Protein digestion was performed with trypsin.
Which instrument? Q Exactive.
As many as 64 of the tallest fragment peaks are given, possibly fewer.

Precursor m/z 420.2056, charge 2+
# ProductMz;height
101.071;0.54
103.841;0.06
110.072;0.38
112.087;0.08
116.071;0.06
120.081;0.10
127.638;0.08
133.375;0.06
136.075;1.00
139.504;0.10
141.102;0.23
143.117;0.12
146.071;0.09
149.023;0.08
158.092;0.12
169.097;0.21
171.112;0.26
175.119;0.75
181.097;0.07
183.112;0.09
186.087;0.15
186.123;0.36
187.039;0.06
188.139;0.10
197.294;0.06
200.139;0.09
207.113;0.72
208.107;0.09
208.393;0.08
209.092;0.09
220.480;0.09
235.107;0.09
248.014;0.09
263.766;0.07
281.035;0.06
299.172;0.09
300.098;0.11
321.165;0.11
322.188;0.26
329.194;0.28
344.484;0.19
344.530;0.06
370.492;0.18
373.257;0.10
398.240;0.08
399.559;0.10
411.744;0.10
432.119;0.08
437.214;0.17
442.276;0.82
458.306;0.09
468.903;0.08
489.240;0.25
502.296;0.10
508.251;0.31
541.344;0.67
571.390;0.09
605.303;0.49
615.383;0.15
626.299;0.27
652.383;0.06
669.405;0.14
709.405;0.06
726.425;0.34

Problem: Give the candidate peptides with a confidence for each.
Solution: YAPADFR, near certain

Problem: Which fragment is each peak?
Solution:
175.119,y1 +R
322.188,y2 +F
437.214,y3 +D
508.251,y4 +A
605.303,y5 +P
235.107,b2 +YA
158.092,y1-NH3
207.113,a2
112.087,immonium R-NH3
120.081,immonium F
136.075,immonium Y

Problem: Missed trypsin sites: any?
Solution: Count: 0.

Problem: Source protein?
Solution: CDP-diacylglycerol--serine O-phosphatidyltransferase PssA (pssA, P23830, Escherichia coli), residues 31 to 37.

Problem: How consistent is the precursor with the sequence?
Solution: Calculation gives m/z 420.2060, hence an error of -0.8 ppm.